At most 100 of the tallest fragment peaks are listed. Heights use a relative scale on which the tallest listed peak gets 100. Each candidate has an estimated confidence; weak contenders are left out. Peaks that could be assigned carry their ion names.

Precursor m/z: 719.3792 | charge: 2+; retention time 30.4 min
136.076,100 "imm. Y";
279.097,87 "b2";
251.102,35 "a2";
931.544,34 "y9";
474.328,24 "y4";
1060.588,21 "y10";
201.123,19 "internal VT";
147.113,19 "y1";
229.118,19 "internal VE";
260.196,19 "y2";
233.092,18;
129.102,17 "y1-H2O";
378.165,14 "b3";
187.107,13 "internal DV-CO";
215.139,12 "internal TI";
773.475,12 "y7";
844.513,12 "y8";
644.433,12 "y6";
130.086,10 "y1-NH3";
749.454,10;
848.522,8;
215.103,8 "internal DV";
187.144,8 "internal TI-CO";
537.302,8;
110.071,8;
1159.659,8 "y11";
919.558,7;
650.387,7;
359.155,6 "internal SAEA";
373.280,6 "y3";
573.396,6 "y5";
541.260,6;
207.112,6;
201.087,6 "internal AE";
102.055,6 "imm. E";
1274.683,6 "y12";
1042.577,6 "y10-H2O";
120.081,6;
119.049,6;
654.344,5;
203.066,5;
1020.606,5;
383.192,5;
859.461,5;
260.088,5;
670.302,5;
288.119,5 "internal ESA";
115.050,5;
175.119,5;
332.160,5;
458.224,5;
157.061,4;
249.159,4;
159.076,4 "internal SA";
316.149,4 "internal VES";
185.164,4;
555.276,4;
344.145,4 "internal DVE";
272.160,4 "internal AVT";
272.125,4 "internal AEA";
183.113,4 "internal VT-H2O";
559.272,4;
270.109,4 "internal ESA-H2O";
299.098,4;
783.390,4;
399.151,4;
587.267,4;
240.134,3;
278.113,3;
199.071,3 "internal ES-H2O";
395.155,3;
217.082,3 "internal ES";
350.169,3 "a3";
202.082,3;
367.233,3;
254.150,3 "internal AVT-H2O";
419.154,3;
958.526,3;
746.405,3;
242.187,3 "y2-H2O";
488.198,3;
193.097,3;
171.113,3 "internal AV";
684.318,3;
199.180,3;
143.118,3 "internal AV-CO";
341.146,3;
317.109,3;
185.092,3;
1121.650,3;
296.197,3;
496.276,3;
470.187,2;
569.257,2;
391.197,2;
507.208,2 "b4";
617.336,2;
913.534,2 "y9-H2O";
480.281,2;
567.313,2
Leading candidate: YDVESAEAVTILK, 99%
Chemical formula: C64H104N14O23 | Mass error: +2.8 ppm | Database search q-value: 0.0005 | Protein match: DNA helicase PriA (Cthe_0400, A3DCF9) | Protein positions: 231-243 | Order taken from the database: none

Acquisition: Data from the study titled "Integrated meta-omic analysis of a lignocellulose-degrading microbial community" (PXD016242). Recorded for this sample: organism: SEM1b microbial consortium (Ruminiclostridium thermocellum, Coprothermobacter proteolyticus, Methanothermobacter thermautotrophicus and others); material: cells from culture; medium: spruce cellulose medium; time: 13 h. enzyme=trypsin. The spectra come from Q Exactive, and fragmentation was by HCD.